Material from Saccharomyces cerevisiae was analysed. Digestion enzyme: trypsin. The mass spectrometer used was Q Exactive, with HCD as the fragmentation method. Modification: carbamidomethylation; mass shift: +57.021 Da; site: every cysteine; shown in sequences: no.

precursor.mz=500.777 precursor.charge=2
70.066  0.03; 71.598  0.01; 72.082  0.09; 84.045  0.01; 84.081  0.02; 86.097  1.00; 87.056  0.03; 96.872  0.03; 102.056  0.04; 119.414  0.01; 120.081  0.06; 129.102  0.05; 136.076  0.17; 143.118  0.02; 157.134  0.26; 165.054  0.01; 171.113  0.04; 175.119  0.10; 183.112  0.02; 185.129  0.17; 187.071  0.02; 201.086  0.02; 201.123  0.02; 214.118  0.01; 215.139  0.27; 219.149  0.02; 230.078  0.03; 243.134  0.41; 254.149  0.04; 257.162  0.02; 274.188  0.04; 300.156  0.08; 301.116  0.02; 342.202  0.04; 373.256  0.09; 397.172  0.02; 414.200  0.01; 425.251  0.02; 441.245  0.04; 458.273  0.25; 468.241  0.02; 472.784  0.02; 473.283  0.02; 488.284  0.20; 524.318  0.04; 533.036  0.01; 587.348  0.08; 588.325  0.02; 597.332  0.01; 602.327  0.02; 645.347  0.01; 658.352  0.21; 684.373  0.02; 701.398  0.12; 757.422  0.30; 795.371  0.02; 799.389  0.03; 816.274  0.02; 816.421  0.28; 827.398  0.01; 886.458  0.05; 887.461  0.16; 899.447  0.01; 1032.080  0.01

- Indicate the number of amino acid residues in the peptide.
  9 residues long.

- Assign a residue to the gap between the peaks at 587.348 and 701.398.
  The residue matching the gap of 114.050 is asparagine (N), residue mass 114.043.

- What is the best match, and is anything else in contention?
  LADNVDVVR (confidence 99%)

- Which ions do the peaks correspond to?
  {"72.082": "V immonium", "86.097": "L/I immonium", "87.056": "N immonium", "157.134": "a2", "175.119": "y1", "185.129": "b2", "187.071": "internal-AD", "214.118": "internal-NV", "230.078": "internal-DN", "257.162": "y2-NH3", "274.188": "y2", "300.156": "b3", "301.116": "internal-ADN", "373.256": "y3", "397.172": "b4-NH3", "414.200": "b4", "488.284": "y4", "587.348": "y5", "684.373": "y6-NH3", "701.398": "y6", "799.389": "y7-NH3", "816.421": "y7", "887.461": "y8"}